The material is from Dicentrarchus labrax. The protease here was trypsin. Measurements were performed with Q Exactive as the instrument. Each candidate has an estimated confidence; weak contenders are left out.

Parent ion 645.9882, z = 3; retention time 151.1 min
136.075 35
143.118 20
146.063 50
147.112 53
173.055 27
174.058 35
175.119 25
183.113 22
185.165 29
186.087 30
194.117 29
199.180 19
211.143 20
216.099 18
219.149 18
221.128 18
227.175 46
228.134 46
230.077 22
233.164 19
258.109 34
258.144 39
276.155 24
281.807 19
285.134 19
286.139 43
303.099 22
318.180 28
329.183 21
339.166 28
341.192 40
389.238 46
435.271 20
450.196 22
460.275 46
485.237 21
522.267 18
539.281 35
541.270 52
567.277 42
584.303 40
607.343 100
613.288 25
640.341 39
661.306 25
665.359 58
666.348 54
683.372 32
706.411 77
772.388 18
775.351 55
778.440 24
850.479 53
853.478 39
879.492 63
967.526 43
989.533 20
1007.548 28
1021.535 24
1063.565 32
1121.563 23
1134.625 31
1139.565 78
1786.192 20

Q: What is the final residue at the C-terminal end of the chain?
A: R = arginine.

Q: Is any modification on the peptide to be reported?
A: Yes, this peptide has acetylation on the N-terminus.

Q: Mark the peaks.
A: y1 175.12, y3 435.27, y5 665.36, y6 778.44, y7 879.49, y8 1007.55, b1 174.06, b2 303.10, y8-H2O 989.53, a1 146.06

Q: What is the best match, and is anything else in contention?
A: (ac)-MELNDGNLQTLTEFLR, probability 99%
Further peaks fit a co-eluting peptide: LNAGEVVIGDGGFVFALEK [z=3] - y1 147.11, b2 228.13, y2 276.16, y3 389.24, y4 460.28, b5 485.24, b6 584.30, y5 607.34, b7 683.37, y6 706.41, b9 853.48, y9 967.53, y11 1139.57